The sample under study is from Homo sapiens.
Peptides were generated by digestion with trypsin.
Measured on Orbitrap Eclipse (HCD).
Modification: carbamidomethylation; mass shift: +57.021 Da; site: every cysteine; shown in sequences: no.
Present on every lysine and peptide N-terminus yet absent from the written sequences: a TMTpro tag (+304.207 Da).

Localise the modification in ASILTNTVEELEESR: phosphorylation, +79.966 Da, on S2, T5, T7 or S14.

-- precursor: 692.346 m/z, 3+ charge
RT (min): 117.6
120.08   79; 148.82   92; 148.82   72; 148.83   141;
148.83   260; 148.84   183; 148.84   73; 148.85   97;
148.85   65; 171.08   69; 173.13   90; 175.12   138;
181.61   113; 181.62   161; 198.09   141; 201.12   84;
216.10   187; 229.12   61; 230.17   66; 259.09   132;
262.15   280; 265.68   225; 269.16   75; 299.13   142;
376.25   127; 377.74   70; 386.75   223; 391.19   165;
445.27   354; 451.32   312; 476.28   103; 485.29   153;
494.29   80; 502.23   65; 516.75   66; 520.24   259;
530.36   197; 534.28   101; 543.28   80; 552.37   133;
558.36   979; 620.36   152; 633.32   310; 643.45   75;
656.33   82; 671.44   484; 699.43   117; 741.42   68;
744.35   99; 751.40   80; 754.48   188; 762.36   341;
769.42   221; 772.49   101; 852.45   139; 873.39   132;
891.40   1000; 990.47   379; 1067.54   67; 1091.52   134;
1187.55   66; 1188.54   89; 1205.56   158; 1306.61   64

S2 is the modified position, so the peptide reads AS[Phospho]ILTNTVEELEESR. Ion(s) b(3)+ at 656.33, b(4)+ at 769.42 and y(11)+ at 1306.61: match for S2, no match for T5. Take b(4)+ at 769.42, y(9)+ at 1091.52 and y(10)+ at 1205.56: this evidence fits S2 and not T7. For y(6)+ at 762.36, y(7)+ at 891.40 and y(8)+ at 990.47, S2 gives a match and placement on S14 gives none.

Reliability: confident, 99%
Peak labels: y(7)+ 891.40; b(3)-H3PO4+ 558.36; b(4)-H3PO4+ 671.44; y(8)+ 990.47; b(2)-H3PO4+ 445.27; y(6)+ 762.36; y(5)+ 633.32; y(2)+ 262.15; y(4)+ 520.24; b(4)+ 769.42; int TN 216.10; y(3)+ 391.19; y(10)+ 1205.56; int TN-H2O 198.09; b(5)-H2O+ 852.45; y(1)+ 175.12; y(9)+ 1091.52; int EE 259.09; y(7)-H2O+ 873.39; b(1)+ 376.25; b(5)-H3PO4+ 772.49; y(6)-H2O+ 744.35; int TV-CO 173.13; y(10)-NH3+ 1188.54; int TV 201.12; b(3)+ 656.33; a(4)+ 741.42; b(7)-H2O+ 1067.54; y(10)-H2O+ 1187.55; y(4)-H2O+ 502.23; y(11)+ 1306.61; int VE 229.12